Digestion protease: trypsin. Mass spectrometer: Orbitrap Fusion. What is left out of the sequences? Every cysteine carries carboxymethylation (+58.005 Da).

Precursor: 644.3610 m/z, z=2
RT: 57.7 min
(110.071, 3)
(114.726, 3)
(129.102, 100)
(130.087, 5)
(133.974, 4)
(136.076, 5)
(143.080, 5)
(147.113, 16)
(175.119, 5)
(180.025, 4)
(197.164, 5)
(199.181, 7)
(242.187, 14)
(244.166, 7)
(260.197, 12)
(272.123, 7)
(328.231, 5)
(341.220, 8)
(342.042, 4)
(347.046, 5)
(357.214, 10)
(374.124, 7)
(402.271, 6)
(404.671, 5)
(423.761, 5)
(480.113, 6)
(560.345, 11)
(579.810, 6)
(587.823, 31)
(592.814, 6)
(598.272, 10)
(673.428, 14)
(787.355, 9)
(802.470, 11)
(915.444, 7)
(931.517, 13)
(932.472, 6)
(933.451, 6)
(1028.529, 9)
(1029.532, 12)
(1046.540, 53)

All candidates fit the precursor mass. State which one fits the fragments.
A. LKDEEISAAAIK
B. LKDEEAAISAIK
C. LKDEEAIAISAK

Candidate A, LKDEEISAAAIK. Totals of matched b and y ions: 12 for A, 10 for B and 8 for C.

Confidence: 99%
Peak annotations:
m/z 147.113: y1
m/z 260.197: y2
m/z 402.271: y4
m/z 560.345: y6
m/z 673.428: y7
m/z 802.470: y8
m/z 931.517: y9
m/z 1046.540: y10
m/z 587.823: y11^2
m/z 242.187: b2
m/z 357.214: b3
m/z 1028.529: b10
m/z 129.102: y1-H2O
m/z 130.087: y1-NH3
m/z 598.272: b5-NH3
m/z 143.080: int. AA
m/z 374.124: int. DEE
m/z 1029.532: b10 13C